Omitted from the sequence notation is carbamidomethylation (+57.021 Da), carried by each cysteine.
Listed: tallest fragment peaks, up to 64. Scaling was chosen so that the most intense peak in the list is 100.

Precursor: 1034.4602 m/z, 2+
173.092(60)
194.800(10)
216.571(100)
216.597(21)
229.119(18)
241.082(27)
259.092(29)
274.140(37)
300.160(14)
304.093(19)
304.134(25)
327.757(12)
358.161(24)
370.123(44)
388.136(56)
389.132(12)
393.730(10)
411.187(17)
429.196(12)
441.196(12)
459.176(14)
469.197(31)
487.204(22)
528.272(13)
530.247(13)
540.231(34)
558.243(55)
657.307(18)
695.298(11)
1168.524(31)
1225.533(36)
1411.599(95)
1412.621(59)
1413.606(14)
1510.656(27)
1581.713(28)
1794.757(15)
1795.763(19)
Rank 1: EEEVAVGEGPGPRGDDAETGP
Estimated probability: 0.90
Close rivals: none close
PTMs: none | Intensity explained: 67% | Bonds covered: 9 of 20 | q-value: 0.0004 | Precursor neutral mass: 2066.906 Da | Order not shown by the fragments: G7-E8, P10-E18, G20-P21
Annotation:
173.092(60) "y2"
194.800(10) "unassigned"
216.571(100) "unassigned"
216.597(21) "unassigned"
229.119(18) "int(EV)"
241.082(27) "b2-H2O"
259.092(29) "b2"
274.140(37) "y3"
300.160(14) "unassigned"
304.093(19) "unassigned"
304.134(25) "unassigned"
327.757(12) "unassigned"
358.161(24) "int(EEV)"
370.123(44) "b3-H2O"
388.136(56) "b3"
389.132(12) "unassigned"
393.730(10) "unassigned"
411.187(17) "unassigned"
429.196(12) "int(EEVA)"
441.196(12) "unassigned"
459.176(14) "unassigned"
469.197(31) "b4-H2O"
487.204(22) "b4"
528.272(13) "unassigned"
530.247(13) "a5"
540.231(34) "b5-H2O"
558.243(55) "b5"
657.307(18) "b6"
695.298(11) "unassigned"
1168.524(31) "y12"
1225.533(36) "y13"
1411.599(95) "y15"
1412.621(59) "unassigned"
1413.606(14) "unassigned"
1510.656(27) "y16"
1581.713(28) "y17"
1794.757(15) "b18"
1795.763(19) "b18 isotope"

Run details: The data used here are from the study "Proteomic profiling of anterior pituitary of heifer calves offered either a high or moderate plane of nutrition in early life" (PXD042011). The analysed material came from Bos taurus. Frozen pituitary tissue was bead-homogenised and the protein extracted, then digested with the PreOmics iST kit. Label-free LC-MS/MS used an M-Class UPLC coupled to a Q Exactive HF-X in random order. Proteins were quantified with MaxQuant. Sample details: material: anterior pituitary; time: 21 weeks of age. Proteins were proteolysed with trypsin. Acquired with HCD fragmentation.